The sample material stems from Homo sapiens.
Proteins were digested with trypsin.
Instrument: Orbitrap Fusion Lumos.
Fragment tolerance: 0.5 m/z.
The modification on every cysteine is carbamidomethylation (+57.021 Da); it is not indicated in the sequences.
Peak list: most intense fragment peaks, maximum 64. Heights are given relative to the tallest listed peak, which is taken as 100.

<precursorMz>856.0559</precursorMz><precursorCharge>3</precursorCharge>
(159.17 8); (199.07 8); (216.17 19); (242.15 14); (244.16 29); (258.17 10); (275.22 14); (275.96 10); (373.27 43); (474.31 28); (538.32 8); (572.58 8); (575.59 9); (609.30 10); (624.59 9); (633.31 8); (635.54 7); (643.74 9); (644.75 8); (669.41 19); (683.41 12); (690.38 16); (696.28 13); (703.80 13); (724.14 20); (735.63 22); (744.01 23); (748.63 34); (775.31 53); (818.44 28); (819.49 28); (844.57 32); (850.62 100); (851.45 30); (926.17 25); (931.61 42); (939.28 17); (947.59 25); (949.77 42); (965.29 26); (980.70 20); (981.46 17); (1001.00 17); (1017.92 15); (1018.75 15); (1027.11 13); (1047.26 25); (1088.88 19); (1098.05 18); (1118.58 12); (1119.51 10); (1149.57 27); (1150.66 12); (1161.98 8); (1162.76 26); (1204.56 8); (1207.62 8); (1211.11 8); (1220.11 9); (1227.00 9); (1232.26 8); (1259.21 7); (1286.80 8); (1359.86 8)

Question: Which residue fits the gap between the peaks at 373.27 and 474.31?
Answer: Between the peaks lies a gap of 101.04, matching threonine (T), for which the residue mass is 101.05.

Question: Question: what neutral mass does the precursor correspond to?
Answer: 2565.146 Da, obtained as 3 × (m/z − 1.00728).

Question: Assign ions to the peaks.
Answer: y3 +PEK (373.27); y4 +T (474.31); y6 +SE (690.38); y8 +KE (947.59); y10 +SD (1149.57); y10^2 (575.59); y13^2 +GSL (703.80); y18^2 (949.77); y18^3 (633.31); y19^2 +H (1017.92); y21^2 +SN (1118.58); y22^2 +S (1161.98); y22^3 (775.31); y23^2 +E (1227.00); y23^3 (818.44); b2 +NE (244.16); b6 (669.41); b12^2 (609.30); b18^2 (939.28); b20^2 +SE (1047.26); y2-18 (258.17); b15-18^2 (744.01); a2 (216.17); y10 M+1 (1150.66)

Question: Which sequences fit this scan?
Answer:
* NESSNHSFGSLGSLSDKESETPEK (0.99)

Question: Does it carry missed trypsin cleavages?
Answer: The peptide has 1, after K17.

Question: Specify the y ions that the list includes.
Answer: y3, y4, y6, y8, y10, y13, y18, y19, y21, y22 and y23.

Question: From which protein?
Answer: Serine/threonine-protein kinase tousled-like 1 (TLK1, Q9UKI8), residues 91 to 114.

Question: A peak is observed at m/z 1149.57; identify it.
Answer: What appears at m/z 1149.57 is y10, namely the last 10 residues (SDKESETPEK), charge 1+.